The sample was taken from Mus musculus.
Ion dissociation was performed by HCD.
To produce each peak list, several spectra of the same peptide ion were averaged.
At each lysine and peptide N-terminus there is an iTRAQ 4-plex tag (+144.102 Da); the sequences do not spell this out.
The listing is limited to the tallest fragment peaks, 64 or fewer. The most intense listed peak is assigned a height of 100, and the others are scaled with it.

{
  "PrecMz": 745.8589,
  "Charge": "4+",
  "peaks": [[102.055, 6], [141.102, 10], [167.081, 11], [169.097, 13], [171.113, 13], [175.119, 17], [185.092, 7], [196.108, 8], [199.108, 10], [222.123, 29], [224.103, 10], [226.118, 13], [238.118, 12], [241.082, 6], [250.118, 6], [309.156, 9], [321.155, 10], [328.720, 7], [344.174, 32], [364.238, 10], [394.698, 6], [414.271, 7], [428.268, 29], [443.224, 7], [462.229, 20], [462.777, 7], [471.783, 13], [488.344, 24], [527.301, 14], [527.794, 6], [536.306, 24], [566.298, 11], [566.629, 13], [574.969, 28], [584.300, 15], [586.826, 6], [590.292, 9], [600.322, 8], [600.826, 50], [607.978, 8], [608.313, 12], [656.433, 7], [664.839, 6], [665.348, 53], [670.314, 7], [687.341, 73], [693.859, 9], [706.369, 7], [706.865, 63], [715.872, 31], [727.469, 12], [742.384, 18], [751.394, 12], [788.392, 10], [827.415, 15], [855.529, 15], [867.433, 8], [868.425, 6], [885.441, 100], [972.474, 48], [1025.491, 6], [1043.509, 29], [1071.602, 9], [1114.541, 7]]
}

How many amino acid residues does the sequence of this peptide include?
26 residues.

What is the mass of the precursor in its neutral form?
The calculation (m/z − 1.00728) × 4 returns 2979.406 Da.

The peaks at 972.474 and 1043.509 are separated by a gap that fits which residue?
The residue mass of alanine (A) is 71.037, which matches the gap of 71.035.

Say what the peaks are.
102.055 -> imm E | 141.102 -> internal PA-CO | 167.081 -> internal SP-H2O | 169.097 -> internal PA | 171.113 -> internal PT-CO | 175.119 -> y1 | 185.092 -> internal SP | 199.108 -> internal PT | 226.118 -> internal PQ | 328.720 -> b4++ | 344.174 -> y6++ | 364.238 -> b5++ | 394.698 -> y7++ | 428.268 -> b6++ | 443.224 -> y8++ | 462.229 -> y4 | 462.777 -> b7-H2O++ | 471.783 -> b7++ | 488.344 -> b2 | 527.301 -> b8-H2O++ | 527.794 -> b8-NH3++ | 536.306 -> b8++ | 590.292 -> y5 | 600.826 -> b9++ | 656.433 -> b4 | 665.348 -> b10++ | 670.314 -> y6-NH3 | 687.341 -> y6 | 706.865 -> b11-H2O++ | 715.872 -> b11++ | 727.469 -> b5 | 742.384 -> b12-H2O++ | 751.394 -> b12++ | 788.392 -> y7 | 855.529 -> b6 | 867.433 -> y8-H2O | 868.425 -> y8-H2O M+1 | 885.441 -> y8 | 972.474 -> y9 | 1025.491 -> y10-H2O | 1043.509 -> y10 | 1071.602 -> b8 | 1114.541 -> y11

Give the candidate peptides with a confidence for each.
AKPAAQSEEETATS[Phospho]PAASPTPQSAER (probable) or AKPAAQSEEETAT[Phospho]SPAASPTPQSAER (unlikely)
The doubt is over which residue is modified.

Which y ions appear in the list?
y1, y4, y5, y6, y7, y8, y9, y10 and y11.

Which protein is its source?
Eukaryotic translation initiation factor 3 subunit B (Eif3b, Q8JZQ9), residues 62 to 87.